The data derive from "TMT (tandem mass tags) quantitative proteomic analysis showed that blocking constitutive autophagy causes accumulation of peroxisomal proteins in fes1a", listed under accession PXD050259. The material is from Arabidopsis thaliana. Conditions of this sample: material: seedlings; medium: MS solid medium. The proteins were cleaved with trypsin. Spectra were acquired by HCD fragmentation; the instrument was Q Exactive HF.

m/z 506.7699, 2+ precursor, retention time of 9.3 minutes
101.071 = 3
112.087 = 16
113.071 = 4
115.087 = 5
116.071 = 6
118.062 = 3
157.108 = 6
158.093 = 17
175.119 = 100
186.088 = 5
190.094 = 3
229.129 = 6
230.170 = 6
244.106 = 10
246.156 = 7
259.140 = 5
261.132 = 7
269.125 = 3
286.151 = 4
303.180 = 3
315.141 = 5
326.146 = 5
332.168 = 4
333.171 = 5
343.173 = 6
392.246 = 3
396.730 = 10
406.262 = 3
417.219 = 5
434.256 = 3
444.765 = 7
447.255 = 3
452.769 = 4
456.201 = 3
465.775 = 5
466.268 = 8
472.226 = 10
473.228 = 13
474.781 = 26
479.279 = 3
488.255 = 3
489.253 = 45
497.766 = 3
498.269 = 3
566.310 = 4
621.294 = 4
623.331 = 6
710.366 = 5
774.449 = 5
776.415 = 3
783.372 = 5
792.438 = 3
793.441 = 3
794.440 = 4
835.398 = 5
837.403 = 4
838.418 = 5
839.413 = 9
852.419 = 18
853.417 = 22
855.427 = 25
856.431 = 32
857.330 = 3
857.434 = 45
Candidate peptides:
- [TMTpro]-SSSGSQR, probability 0.95
Matched intensity: 30% | Bonds covered: 6 of 6 | Precursor neutral mass: 1011.525 Da | Order not shown by the fragments: none
Explained peaks: 101.071 = immonium Q; 112.087 = immonium R-NH3; 157.108 = y1-H2O+; 158.093 = y1-NH3+; 175.119 = y1+; 286.151 = y2-NH3+; 303.180 = y2+; 392.246 = b1+; 479.279 = b2+; 497.766 = prec-H2O++; 498.269 = prec-H2O++ 13C; 566.310 = b3+; 621.294 = y6+; 623.331 = b4+; 710.366 = b5+; 838.418 = b6+